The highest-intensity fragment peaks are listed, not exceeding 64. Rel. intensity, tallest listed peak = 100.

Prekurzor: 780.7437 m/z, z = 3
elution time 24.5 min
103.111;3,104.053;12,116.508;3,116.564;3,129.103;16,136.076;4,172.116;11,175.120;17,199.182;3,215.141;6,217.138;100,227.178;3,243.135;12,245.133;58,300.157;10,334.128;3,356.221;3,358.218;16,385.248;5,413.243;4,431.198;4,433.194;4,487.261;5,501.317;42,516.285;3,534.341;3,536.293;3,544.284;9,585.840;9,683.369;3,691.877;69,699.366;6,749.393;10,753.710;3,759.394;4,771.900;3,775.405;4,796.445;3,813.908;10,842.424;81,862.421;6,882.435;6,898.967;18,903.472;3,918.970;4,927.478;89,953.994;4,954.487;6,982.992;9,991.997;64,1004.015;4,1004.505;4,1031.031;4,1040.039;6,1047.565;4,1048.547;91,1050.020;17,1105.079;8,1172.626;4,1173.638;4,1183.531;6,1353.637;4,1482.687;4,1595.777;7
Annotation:
ion	m/z
immonium M	104.053
y1	175.120
int IL-CO	199.182
int LE-CO	215.141
a2	217.138
int IL	227.178
int LE	243.135
b2	245.133
int LEG	300.157
int ILE	356.221
b3	358.218
int ILEG	413.243
b4	487.261
y4	501.317
a5	516.285
b5	544.284
y10++	585.840
y12-NH3++	683.369
y12++	691.877
y19+++	699.366
y13++	749.393
y14++	813.908
y15++	842.424
y16++	898.967
y17-NH3++	918.970
y17++	927.478
y18-H2O++	982.992
y18++	991.997
y19++	1048.547
y20++	1105.079
Shortlist:
1) MILEGIGEDPDREGLVDTPKR 99%
Mods: none | Molecular formula: C99H166N28O35S | Monoisotopic mass: 2339.1791 Da | Bond coverage: 12 of 20 | From protein: GTP cyclohydrolase 1 (folE, A0A8S0WFR2) | Protein positions: 12-32 | Precursor neutral mass: 2339.209 Da | Order not shown by the fragments: P10-D11, R12-D17, T18-K20

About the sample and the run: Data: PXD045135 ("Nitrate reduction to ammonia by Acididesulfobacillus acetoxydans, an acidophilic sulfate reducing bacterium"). The biological material was derived from Acididesulfobacillus acetoxydans. Protein cleavage by trypsin. Mass spectrometer Orbitrap Exploris 480, fragmentation HCD.